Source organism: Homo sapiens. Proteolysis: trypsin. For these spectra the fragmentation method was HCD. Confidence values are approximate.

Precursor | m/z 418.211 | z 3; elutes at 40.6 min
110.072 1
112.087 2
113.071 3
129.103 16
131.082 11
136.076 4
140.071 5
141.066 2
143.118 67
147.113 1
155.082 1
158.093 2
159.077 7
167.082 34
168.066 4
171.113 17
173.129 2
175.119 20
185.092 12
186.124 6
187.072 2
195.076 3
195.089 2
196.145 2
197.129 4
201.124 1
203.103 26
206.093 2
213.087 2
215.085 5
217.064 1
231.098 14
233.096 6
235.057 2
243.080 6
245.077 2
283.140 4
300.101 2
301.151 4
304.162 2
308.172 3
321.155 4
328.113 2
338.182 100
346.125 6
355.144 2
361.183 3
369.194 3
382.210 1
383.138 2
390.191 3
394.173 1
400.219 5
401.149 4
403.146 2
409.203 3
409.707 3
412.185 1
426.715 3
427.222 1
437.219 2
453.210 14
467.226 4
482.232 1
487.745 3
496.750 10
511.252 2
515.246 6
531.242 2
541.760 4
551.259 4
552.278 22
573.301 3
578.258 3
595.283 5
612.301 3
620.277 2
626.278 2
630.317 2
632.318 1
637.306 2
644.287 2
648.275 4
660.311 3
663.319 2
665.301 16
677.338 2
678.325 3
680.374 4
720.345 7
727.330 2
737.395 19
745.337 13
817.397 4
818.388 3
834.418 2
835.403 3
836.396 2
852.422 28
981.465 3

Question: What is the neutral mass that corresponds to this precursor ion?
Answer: That works out to 1251.611 Da: (m/z − 1.00728) × 3.

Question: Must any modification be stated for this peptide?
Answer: No, none to report.

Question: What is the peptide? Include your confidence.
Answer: AVTEDGKVDYR
Match probability: 0.99

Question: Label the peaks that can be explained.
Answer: 338.182 is y2, 143.118 is a2, 852.422 is y7, 203.103 is internal TE-CO, 552.278 is y4, 175.119 is y1, 737.395 is y6, 171.113 is b2, 231.098 is internal TE, 453.210 is y3, 186.124 is internal GK, 346.125 is internal TED, 400.219 is internal DGKV, 541.760 is y9++, 136.076 is imm(Y), 301.151 is internal DGK, 680.374 is y5, 321.155 is y2-NH3, 981.465 is y8, 835.403 is y7-NH3, 426.715 is y7++, 213.087 is internal TE-H2O, 158.093 is y1-NH3, 834.418 is y7-H2O, 112.087 is imm(R-NH3), 328.113 is internal TED-H2O, 403.146 is internal TEDG, 245.077 is internal ED, 173.129 is internal VT-CO, 531.242 is b10-NH3++, 201.124 is internal VT, 482.232 is y8-H2O++

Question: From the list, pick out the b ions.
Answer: b2.